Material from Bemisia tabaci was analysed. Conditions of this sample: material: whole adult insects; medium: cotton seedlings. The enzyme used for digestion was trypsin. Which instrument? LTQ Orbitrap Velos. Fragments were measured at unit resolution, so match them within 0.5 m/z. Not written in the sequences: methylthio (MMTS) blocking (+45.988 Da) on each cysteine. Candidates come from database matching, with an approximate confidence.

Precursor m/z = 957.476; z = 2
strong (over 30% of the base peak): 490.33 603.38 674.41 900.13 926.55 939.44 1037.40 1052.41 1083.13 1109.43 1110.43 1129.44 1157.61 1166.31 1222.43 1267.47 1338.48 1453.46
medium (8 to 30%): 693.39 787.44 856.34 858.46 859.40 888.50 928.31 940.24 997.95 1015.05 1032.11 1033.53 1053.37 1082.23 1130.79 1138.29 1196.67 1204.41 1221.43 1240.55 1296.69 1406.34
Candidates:
- LFTVDATECTIALSEVR (confidence 0.99)
Modifications: only the fixed ones
Calculated mass: 1912.9274 Da
Cleavages seen: 10 of 16
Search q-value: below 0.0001
Protein: Uncharacterized protein (BEMITA_LOCUS430, A0A9P0G1D4)
Protein positions: 26-42
Organism: Bemisia tabaci
Residues whose order the peaks leave open: L1-V4, S14-R17
Interpreted peaks:
mz,ion
490.33,y(4)
603.38,y(5)
674.41,y(6)
787.44,y(7)
859.40,b(8)-H2O
888.50,y(8)
1037.40,y(9)
1109.43,b(10)-H2O
1110.43,b(10)-H2O 13C
1166.31,y(10)
1222.43,b(11)-H2O
1240.55,b(11)
1267.47,y(11)
1338.48,y(12)
1453.46,y(13)